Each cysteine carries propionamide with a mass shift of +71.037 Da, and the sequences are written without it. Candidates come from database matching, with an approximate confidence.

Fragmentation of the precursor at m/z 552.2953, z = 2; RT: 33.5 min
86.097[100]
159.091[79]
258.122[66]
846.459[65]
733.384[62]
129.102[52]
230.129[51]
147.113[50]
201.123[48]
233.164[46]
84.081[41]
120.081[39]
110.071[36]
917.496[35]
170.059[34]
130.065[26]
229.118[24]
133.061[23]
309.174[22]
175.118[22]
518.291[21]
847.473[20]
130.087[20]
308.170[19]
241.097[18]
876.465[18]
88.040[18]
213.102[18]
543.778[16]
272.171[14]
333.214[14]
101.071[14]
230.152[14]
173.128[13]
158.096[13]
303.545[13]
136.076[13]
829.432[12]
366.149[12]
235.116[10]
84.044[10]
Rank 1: WALSQGQSVK (99%)
Chemical formula: C49H78N14O15
Share of listed intensity explained: 62%
Cleavages seen: 6 of 9
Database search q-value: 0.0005
Measured neutral mass: 1102.576 Da
Ion assignments: Imm-Q-NH3 (84.044), Imm-K-NH3 (84.081), Imm-L/I (86.097), Imm-Q (101.071), y1-H2O+ (129.102), y1-NH3+ (130.087), y1+ (147.113), Imm-W (159.091), internal LS-CO (173.128), internal LS (201.123), a2+ (230.129), b2+ (258.122), y3+ (333.214), y5+ (518.291), parent-NH3++ (543.778), y7+ (733.384), y8-NH3+ (829.432), y8+ (846.459), y9+ (917.496)

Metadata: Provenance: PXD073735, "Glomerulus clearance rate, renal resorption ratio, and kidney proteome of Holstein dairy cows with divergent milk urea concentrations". Sample from Bos taurus. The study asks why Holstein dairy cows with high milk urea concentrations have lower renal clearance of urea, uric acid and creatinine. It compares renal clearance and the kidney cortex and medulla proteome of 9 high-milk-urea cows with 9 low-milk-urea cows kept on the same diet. The sample: strain: German Holstein; material: kidney cortex and medulla; medium: total mixed ration, 15% crude protein. Digested with trypsin. Instrument = Q Exactive HF.